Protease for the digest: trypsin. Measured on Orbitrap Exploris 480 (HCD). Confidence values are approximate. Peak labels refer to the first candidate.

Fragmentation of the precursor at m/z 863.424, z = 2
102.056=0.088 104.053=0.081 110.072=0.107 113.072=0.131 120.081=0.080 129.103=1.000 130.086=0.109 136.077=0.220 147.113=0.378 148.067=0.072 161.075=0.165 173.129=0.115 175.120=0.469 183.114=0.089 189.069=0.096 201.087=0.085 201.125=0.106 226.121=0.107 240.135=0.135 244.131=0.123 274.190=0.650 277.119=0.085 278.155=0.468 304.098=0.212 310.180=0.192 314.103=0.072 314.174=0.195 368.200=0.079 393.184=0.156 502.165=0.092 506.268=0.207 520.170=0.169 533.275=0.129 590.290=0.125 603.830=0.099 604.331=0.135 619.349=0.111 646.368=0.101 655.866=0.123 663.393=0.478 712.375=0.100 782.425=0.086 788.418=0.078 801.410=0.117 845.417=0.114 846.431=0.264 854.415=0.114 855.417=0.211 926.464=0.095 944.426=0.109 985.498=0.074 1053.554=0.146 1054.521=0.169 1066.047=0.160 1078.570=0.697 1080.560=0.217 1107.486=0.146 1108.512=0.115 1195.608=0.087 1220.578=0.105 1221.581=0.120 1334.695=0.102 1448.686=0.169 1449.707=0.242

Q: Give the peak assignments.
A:
M immonium 104.053
y1-H2O 129.103
y1-NH3 130.086
Y immonium 136.077
y1 147.113
a2 161.075
b2 189.069
y2 278.155
b3 304.098
y3 393.184
b5-H2O 502.165
y4 506.268
b5 520.170
y10 2+ 603.830
y10 2+ 13C 604.331
y5 619.349
y6 782.425
p-H2O 2+ 854.415
b9 944.426
y9 1078.570
b10 1107.486
b11 1220.578
b11 13C 1221.581
b13 1448.686

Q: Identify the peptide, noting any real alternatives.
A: GMDTDKPQAYILDMK
Estimated confidence: 90%

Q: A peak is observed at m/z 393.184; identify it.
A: m/z 393.184 is assigned as y3, that is, the last 3 residues (DMK), charge 1+.

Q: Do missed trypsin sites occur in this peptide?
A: Zero.

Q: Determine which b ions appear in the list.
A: b2, b3, b5, b9, b10, b11 and b13.

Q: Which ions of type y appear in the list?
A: y1, y2, y3, y4, y5, y6, y9 and y10.